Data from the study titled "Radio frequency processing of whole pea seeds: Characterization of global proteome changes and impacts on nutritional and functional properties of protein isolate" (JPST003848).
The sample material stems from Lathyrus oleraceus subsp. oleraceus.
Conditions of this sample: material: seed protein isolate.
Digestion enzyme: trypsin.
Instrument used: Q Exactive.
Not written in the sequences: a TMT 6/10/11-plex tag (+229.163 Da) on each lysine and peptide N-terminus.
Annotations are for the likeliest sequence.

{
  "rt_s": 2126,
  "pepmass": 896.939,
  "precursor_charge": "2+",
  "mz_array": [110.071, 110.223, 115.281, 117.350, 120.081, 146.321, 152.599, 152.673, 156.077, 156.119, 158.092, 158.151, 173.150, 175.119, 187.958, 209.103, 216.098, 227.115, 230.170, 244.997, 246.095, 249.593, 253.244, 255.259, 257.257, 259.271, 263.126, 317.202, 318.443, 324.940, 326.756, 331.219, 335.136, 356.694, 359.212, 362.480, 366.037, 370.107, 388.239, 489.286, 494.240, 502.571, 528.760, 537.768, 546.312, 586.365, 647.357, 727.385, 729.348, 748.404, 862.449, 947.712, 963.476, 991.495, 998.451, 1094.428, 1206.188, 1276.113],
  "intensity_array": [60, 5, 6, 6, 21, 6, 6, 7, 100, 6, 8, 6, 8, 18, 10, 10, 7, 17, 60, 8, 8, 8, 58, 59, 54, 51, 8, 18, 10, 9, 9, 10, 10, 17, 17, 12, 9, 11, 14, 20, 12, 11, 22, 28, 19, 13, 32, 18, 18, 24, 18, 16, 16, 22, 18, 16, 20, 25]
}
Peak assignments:
y1: 156.077
y2: 227.115
b1: 317.202
b2: 388.239
b3: 489.286
b4: 546.312
b5: 647.357
b6: 748.404
b7: 862.449
b8: 991.495
y2-H2O: 209.103
immonium H: 110.071
immonium F: 120.081
tag ion: 230.170
Top hit: SATGTTNETAAFANAH - almost certain
Explained intensity: 38%; Measured neutral mass: 1791.863 Da; Specificity: one end was not made by the enzyme; Order not shown by the fragments: T9-N14